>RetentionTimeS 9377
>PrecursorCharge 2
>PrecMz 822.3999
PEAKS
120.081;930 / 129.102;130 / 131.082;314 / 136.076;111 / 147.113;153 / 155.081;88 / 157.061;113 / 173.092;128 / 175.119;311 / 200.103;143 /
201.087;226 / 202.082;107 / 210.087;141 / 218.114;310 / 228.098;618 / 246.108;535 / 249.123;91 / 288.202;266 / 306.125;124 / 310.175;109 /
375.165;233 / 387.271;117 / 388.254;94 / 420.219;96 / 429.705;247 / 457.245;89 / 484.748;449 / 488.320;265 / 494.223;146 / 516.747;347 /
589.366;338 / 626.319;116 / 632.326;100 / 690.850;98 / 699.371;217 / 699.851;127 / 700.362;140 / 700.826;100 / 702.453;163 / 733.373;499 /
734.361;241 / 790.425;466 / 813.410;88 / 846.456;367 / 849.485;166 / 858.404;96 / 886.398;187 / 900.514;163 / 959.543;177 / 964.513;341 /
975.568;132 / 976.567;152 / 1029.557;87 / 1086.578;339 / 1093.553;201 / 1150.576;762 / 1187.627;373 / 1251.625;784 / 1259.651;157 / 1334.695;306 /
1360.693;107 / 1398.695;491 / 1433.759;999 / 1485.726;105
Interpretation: [+57.0215]-TSFTGEDM[+15.9949]LTTVLR
ID confidence: 0.80
Other candidates: none found
Ion assignments: Imm-F (120.08), y11 (1251.63), y10 (1150.58), b2-H2O (228.10), b2 (246.11), y12 (1398.70), y11-CH4SO (1187.63), y8 (964.51), y10-CH4SO (1086.58), y5 (589.37), a1 (131.08), y1 (175.12), a2 (218.11), y12-CH4SO (1334.70), y2 (288.20), y4 (488.32), y13-H2O++ (734.36), b3-H2O (375.17), y9 (1093.55), y7 (849.49), y6 (702.45), y8-CH4SO (900.51), b4 (494.22), y12++ (699.85), y3 (387.27), y11++ (626.32), y13 (1485.73), y12-H2O++ (690.85), int(FT) (249.12), y9-CH4SO (1029.56)

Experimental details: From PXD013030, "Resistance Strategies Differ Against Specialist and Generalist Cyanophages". Experimental condition: organism: Synechococcus; treatment: cyanophage infection. Proteolytic enzyme: trypsin. For these measurements the instrument was Q Exactive and fragmentation was done by HCD.